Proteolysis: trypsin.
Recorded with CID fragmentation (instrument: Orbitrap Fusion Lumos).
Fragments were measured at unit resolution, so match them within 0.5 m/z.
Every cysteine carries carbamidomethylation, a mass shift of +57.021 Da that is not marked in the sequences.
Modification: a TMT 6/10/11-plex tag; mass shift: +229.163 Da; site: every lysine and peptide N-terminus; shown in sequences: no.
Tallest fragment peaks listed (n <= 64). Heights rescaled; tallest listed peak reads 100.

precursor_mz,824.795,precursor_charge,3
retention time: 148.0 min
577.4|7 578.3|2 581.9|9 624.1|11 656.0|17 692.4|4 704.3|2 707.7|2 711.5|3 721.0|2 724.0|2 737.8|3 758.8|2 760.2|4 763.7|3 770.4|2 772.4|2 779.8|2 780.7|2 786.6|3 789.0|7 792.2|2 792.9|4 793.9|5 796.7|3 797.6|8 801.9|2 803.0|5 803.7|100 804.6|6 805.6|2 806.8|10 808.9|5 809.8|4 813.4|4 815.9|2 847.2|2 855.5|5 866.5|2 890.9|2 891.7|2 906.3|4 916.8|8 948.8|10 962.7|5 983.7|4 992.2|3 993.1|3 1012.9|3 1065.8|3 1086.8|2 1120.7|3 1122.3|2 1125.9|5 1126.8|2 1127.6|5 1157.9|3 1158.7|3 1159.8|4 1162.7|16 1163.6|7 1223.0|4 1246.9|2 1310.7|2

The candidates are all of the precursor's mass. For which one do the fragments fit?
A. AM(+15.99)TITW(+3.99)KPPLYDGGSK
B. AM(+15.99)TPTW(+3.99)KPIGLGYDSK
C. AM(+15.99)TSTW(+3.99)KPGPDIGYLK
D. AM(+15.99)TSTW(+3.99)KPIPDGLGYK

A, i.e. AM(+15.99)TITW(+3.99)KPPLYDGGSK. Matched b and y ions by option: 18 for A, 5 for B, 5 for C and 5 for D.

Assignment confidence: 90%
Ion assignments: 656.0 (b7²⁺), 1162.7 (y9), 948.8 (b12²⁺), 581.9 (y9²⁺), 1163.6 (y9+i), 577.4 (y4), 962.7 (y13²⁺), 692.4 (y5), 1086.8 (y15²⁺), 1310.7 (b7), 578.3 (y4+i)